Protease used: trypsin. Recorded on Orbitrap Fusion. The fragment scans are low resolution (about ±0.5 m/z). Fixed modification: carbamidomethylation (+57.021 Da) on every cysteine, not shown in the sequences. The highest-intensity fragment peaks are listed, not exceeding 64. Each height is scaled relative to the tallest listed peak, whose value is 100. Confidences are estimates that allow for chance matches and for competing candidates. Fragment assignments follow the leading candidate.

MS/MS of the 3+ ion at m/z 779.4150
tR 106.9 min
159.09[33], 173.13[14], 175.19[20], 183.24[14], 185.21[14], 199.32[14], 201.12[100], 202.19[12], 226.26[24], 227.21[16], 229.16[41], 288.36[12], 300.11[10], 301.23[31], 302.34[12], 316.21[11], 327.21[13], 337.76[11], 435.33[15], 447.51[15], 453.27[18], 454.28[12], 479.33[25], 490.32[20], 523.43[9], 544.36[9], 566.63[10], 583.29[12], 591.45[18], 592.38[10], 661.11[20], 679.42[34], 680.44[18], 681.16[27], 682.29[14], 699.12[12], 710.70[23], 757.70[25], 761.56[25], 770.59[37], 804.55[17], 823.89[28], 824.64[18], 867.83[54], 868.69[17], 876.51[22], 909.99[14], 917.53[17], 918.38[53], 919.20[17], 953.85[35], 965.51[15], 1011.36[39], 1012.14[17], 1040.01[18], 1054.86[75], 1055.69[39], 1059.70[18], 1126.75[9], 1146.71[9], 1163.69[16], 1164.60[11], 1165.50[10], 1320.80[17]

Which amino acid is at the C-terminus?
Arginine (R)

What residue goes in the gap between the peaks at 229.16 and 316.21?
Taking the difference yields 87.05, in agreement with serine (S), residue mass 87.03.

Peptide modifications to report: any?
Modifications to report: none.

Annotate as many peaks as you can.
{"175.19": "y1+ +R", "435.33": "y3+ +PY", "1059.70": "y9+", "1320.80": "y11+ +NF", "661.11": "y11++", "710.70": "y12++ +V", "823.89": "y14++ +NL", "867.83": "y15++ +S", "918.38": "y16++ +T", "953.85": "y17++ +A", "1011.36": "y18++ +D", "1054.86": "y19++ +S", "229.16": "b2+ +DL", "316.21": "b3+ +S", "804.55": "b8+", "917.53": "b9+ +L", "201.12": "a2+"}

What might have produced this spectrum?
DLSDATSNLVNFVNIVAKPYR - 99%

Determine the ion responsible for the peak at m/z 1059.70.
m/z: 1059.70 | Ion: y9+ | Description: the last 9 residues (VNIVAKPYR), charge 1+

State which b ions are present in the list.
b2, b3, b8 and b9.

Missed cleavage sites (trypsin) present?
None present.

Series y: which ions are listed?
y1, y3, y9, y11, y12, y14, y15, y16, y17, y18 and y19.